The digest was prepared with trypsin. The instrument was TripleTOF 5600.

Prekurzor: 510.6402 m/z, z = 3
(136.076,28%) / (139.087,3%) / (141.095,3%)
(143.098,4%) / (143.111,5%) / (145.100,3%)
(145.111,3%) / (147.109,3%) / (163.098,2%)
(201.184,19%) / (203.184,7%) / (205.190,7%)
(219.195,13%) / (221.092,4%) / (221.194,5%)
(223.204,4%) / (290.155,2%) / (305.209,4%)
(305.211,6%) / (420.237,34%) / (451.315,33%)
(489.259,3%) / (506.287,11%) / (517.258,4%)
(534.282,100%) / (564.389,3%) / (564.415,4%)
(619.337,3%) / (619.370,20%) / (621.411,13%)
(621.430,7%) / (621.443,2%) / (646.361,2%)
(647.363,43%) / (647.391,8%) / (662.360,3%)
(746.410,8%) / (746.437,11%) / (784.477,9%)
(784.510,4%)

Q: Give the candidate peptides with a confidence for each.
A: (+304.21)-DNIVYGLK(+304.21) [almost certain]

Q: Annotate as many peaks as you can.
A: 136.076 [immonium Y], 221.092 [internal-YG], 305.211 [intact tag], 420.237 [b1+], 451.315 [y1+], 506.287 [a2+], 517.258 [b2-NH3+], 534.282 [b2+], 564.389 [y2+], 619.370 [a3+], 621.430 [y3+], 647.363 [b3+], 746.437 [b4+], 784.477 [y4+]

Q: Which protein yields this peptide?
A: ABC-type antigen peptide transporter (TAP2, A0ABI8AHP7), residues 703 to 710.

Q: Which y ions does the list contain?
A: y1, y2, y3 and y4.

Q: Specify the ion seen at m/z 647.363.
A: m/z 647.363 is labelled b3+, which refers to the first 3 residues (DNI), charge 1+.

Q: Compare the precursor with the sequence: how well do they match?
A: We calculate m/z 510.6431, so the error is -5.7 ppm.